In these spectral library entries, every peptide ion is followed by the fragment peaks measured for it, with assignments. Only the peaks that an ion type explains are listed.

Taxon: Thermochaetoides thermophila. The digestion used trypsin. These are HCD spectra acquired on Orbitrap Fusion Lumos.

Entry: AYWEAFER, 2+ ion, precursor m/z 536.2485
    207.113 (62) [a(2)+]
    235.108 (10) [b(2)+]
    288.134 (4) [int WE-CO]
    304.162 (4) [y(2)+]
    316.130 (8) [int WE]
    322.155 (5) [int YW-CO]
    350.151 (3) [int YW]
    387.167 (2) [int WEA]
    410.685 (19) [y(6)-NH3++]
    419.198 (6) [y(6)++]
    421.187 (4) [b(3)+]
    451.230 (10) [y(3)+]
    522.267 (49) [y(4)+]
    633.300 (8) [y(5)-H2O+]
    651.310 (61) [y(5)+]
    820.364 (4) [y(6)-NH3+]
    837.389 (100) [y(6)+]
    1000.455 (3) [y(7)+]
Probability correct: 99%